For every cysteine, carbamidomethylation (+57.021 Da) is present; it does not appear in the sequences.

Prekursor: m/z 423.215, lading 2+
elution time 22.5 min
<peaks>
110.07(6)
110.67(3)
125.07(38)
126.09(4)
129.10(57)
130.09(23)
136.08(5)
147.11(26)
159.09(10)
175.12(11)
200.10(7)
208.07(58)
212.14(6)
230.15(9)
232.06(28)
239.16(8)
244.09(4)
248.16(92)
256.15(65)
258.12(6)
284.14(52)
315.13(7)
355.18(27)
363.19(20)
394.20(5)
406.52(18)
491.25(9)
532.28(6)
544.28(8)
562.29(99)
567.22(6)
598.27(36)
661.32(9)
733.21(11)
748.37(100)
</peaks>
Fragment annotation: 129.10 is y1-H2O, 130.09 is y1-NH3, 147.11 is y1, 159.09 is immonium W, 200.10 is internal-AQ, 230.15 is y2-H2O, 244.09 is internal-QD, 248.16 is y2, 256.15 is a2, 258.12 is internal-WA, 284.14 is b2, 315.13 is internal-AQD, 355.18 is b3, 363.19 is y3, 491.25 is y4, 544.28 is y5-H2O, 562.29 is y5, 598.27 is b5, 748.37 is y6
Putative peptide: PWAQDTK, probability 99%
Modified residues: none; Explained intensity: 75%; Bonds covered: 6 of 6; Organism: Homo sapiens; Observed mass: 844.415 Da; Order not shown by the fragments: none

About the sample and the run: The sample derives from Homo sapiens. Method used for fragmentation: HCD.